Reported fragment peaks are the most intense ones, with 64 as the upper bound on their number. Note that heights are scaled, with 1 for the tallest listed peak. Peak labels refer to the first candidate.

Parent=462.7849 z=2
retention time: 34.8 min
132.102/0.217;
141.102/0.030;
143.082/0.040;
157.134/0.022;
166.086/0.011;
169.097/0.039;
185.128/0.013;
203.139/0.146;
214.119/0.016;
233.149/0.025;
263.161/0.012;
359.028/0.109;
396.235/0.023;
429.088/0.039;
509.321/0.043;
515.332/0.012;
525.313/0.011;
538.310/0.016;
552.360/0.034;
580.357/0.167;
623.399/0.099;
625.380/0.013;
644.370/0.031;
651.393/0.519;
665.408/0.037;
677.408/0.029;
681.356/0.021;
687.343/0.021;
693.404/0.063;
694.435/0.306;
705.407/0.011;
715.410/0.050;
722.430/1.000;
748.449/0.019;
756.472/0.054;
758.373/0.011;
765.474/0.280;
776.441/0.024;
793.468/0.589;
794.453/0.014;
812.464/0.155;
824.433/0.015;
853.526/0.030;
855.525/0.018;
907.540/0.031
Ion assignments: y1 +L 132.10, y2 +A 203.14, y8 756.47, y9 +P 853.53, b2 +AP 169.10, b4 +AR 396.24, b5 +L 509.32, b6 +A 580.36, b7 +A 651.39, b8 +A 722.43, b9 +A 793.47, y2-H2O 185.13, b8-NH3 705.41, b9-NH3 776.44, a2 141.10, a6 552.36, a7 623.40, a8 694.44, a9 765.47, internal AA 143.08, internal AAA 214.12
Hits: {"APARLAAAAL": 0.99}
Calculated mass: 923.5553 Da | Precursor error: -0.0 ppm | Intensity explained: 82% | Cleavages seen: 8 of 9 | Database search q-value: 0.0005 | From protein: Cyclin-F (CCNF, P41002)
Probably co-isolated: IPAEGRVAL/2 at m/z 463.28, with y5 515.33, y6 644.37, y7 715.41, b8 794.45, y8 812.46

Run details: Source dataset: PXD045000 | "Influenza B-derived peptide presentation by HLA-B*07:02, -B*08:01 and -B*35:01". organism=Homo sapiens. Conditions of this sample: strain: C1R.B*07:02; material: B-lymphoblastoid cells; genotype: transfected with HLA-B*07:02; treatment: uninfected; extract: HLA class I peptides immunopurified with W6/32 antibody; fraction: pool 5. A protease was not used on the sample before the peptides were measured. The peptides were measured on Q Exactive.